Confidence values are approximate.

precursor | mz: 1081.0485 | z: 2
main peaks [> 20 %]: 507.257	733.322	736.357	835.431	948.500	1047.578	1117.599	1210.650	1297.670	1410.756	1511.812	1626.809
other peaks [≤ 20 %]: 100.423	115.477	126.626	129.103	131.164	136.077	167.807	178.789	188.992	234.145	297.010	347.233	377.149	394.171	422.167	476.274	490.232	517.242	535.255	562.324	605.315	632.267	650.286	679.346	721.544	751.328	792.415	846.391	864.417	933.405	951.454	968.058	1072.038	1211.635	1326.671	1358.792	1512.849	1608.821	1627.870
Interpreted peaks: {"234.145": "y2 +SK", "347.233": "y3 +L", "476.274": "y4 +E", "605.315": "y5 +E", "736.357": "y6 +M", "835.431": "y7 +V", "948.500": "y8 +L", "1047.578": "y9 +V", "1210.650": "y10 +Y", "1297.670": "y11 +S", "1410.756": "y12 +L", "1511.812": "y13 +T", "1626.809": "y14 +D", "422.167": "b5", "535.255": "b6 +L", "650.286": "b7 +D", "751.328": "b8 +T", "864.417": "b9 +L", "951.454": "b10 +S", "1326.671": "b13 +YVL", "129.103": "y1-H2O", "1608.821": "y14-H2O", "517.242": "b6-H2O", "632.267": "b7-H2O", "733.322": "b8-H2O", "846.391": "b9-H2O", "394.171": "a5", "507.257": "a6", "1072.038": "p-H2O²⁺", "136.077": "imm. Y"}
Assignment: YGGSGLDTLSYVLVMEELSK [secure]
Mods: none; Chemical formula: C96H153N21O33S; Precursor mass error: +7.6 ppm; Matched intensity: 77%; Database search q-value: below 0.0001; From protein: Cyclohex-1-ene-1-carbonyl-CoA dehydrogenase (Celly_2036, F0RDU7); Observed mass: 2160.082 Da

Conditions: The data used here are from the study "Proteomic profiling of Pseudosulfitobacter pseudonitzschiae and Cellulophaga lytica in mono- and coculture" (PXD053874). Species in the dataset: Cellulophaga lytica and Pseudosulfitobacter pseudonitzschiae. The digest was prepared with trypsin. Mass spectrometer: Orbitrap Exploris 480. Fragmentation method: HCD.